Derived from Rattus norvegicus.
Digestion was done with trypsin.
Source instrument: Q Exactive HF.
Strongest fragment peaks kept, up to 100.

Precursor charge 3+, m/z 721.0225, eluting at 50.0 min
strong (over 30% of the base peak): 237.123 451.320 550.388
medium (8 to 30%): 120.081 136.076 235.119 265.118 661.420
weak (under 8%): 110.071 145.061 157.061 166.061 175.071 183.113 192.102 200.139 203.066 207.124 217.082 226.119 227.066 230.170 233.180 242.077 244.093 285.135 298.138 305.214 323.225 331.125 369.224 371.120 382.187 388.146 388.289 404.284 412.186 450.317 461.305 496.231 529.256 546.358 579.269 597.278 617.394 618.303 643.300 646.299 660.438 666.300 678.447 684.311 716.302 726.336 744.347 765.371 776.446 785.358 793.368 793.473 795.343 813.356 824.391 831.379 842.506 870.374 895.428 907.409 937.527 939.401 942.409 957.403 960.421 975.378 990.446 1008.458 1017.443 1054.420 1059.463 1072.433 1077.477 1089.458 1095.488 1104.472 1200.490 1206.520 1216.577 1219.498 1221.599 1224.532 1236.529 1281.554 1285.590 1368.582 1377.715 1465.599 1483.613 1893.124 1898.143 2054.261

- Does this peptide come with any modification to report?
  Affirmative: a TMTpro tag on K16.

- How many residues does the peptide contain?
  The peptide has 16 residues.

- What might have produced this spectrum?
  TYFPHFNTSEGSDQVK[+304.2071], 99%

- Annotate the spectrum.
  y1 = 451.320 | y2 = 550.388 | y3 = 678.447 | y4 = 793.473 | y6 = 937.527 | b2 = 265.118 | b3 = 412.186 | b5 = 646.299 | b6 = 793.368 | b7 = 907.409 | b8 = 1008.458 | b9 = 1095.488 | b10 = 1224.532 | b11 = 1281.554 | b12 = 1368.582 | b13 = 1483.613 | y3-H2O = 660.438 | y3-NH3 = 661.420 | y4-NH3 = 776.446 | b8-H2O = 990.446 | b9-H2O = 1077.477 | b10-H2O = 1206.520 | b13-H2O = 1465.599 | a2 = 237.123 | a5 = 618.303 | a6 = 765.371 | internal-GS = 145.061 | internal-SD-CO = 175.071 | internal-SD = 203.066 | internal-PH-CO = 207.124 | internal-SE = 217.082 | internal-PH = 235.119 | internal-DQ = 244.093 | internal-HF = 285.135 | internal-SDQ = 331.125 | internal-FPH = 382.187 | internal-GSDQ = 388.146 | internal-PHFN = 496.231 | internal-FPHF = 529.256 | internal-PHFNT = 597.278 | internal-PHFNTS = 684.311 | immonium H = 110.071 | immonium F = 120.081 | immonium Y = 136.076 | tag ion = 305.214

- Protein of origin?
  Hemoglobin alpha, adult chain 3 (Hba-a1, A0A0A0MP82), residues 44 to 59 (not unique: other genes encoding it, 1).

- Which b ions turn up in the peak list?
  b2, b3, b5, b6, b7, b8, b9, b10, b11, b12 and b13.